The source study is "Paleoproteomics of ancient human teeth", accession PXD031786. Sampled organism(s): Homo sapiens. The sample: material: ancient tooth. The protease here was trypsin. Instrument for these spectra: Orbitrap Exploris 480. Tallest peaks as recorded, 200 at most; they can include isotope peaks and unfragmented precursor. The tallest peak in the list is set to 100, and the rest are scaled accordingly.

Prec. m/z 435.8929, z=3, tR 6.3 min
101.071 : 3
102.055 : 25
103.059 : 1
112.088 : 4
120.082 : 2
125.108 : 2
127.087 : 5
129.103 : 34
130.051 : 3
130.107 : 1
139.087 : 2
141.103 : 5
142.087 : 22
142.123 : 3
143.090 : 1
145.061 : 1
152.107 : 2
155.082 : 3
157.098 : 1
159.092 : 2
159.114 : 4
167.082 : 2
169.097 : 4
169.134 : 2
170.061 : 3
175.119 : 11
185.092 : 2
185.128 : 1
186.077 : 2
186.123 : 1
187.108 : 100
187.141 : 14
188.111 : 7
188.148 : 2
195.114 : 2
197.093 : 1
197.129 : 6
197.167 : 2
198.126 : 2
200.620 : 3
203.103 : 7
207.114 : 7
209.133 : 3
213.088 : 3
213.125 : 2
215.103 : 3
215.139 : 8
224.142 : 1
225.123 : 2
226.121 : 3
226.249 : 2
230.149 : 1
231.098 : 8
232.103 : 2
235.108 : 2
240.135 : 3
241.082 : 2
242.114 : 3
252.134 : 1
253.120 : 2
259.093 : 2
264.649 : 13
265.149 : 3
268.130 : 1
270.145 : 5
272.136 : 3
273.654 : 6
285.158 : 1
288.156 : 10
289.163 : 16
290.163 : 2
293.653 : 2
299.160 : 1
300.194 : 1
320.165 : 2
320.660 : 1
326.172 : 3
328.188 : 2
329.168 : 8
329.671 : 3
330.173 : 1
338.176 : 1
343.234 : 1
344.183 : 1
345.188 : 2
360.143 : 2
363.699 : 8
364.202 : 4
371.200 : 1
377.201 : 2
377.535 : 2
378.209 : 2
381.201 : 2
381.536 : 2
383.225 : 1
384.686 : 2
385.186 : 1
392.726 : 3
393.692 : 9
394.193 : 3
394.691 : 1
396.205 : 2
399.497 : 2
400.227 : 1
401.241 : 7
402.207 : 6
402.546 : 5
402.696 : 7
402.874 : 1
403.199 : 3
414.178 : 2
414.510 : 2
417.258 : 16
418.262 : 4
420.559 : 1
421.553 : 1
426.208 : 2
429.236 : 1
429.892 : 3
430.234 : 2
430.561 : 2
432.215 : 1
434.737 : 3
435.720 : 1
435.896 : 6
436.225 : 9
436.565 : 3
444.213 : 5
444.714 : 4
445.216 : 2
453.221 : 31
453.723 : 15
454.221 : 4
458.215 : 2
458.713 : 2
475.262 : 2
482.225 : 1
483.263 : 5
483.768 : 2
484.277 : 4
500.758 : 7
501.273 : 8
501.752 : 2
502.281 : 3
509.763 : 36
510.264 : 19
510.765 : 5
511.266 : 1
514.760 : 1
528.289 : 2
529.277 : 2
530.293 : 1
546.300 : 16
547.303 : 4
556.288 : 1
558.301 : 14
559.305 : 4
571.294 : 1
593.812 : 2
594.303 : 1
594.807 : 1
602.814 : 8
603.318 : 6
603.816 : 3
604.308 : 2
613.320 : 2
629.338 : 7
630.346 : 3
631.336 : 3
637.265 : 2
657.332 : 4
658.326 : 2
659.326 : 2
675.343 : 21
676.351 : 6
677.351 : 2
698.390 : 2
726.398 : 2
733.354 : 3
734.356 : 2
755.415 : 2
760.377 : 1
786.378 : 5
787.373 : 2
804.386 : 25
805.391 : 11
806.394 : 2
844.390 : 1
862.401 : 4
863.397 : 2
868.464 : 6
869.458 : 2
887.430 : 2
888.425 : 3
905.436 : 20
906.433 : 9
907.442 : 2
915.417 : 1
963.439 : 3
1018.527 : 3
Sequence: TK[+58.0055]LTEEEKNR
Chance of being right: 0.75
Fragment ions:
175.119 y1
289.163 y2
417.258 y3
209.133 y3^2
546.300 y4
273.654 y4^2
675.343 y5
338.176 y5^2
804.386 y6
402.696 y6^2
905.436 y7
453.221 y7^2
1018.527 y8
509.763 y8^2
602.814 y9^2
288.156 b2
401.241 b3
631.336 b5
760.377 b6
272.136 y2-NH3
400.227 y3-NH3
200.620 y3-NH3^2
528.289 y4-H2O
529.277 y4-NH3
264.649 y4-H2O^2
657.332 y5-H2O
329.168 y5-H2O^2
786.378 y6-H2O
393.692 y6-H2O^2
887.430 y7-H2O
444.213 y7-H2O^2
500.758 y8-H2O^2
593.812 y9-H2O^2
594.303 y9-NH3^2
270.145 b2-H2O
484.277 b4-H2O
613.320 b5-H2O
429.892 parent-H2O^3
435.896 parent^3
197.129 internal LT-H2O
203.103 internal TE-CO
213.088 internal TE-H2O
215.139 internal LT
231.098 internal TE
241.082 internal EE-H2O
259.093 internal EE
300.194 internal K[+58.0055]L
326.172 internal LTE-H2O
344.183 internal LTE
360.143 internal TEE
102.055 E immonium
112.088 R-NH3 immonium
103.059 E immonium M+1
232.103 internal TE M+1
265.149 y4-H2O^2 M+1
329.671 y5-H2O^2 M+1
330.173 y5-H2O^2 M+2
394.193 y6-H2O^2 M+1
394.691 y6-H2O^2 M+2
403.199 y6^2 M+1
418.262 y3 M+1
444.714 y7-H2O^2 M+1
445.216 y7-H2O^2 M+2
453.723 y7^2 M+1
454.221 y7^2 M+2
510.264 y8^2 M+1
510.765 y8^2 M+2
511.266 y8^2 M+3
547.303 y4 M+1
594.807 y9-NH3^2 M+1
603.318 y9^2 M+1
603.816 y9^2 M+2
676.351 y5 M+1
677.351 y5 M+2
805.391 y6 M+1
806.394 y6 M+2
906.433 y7 M+1
907.442 y7 M+2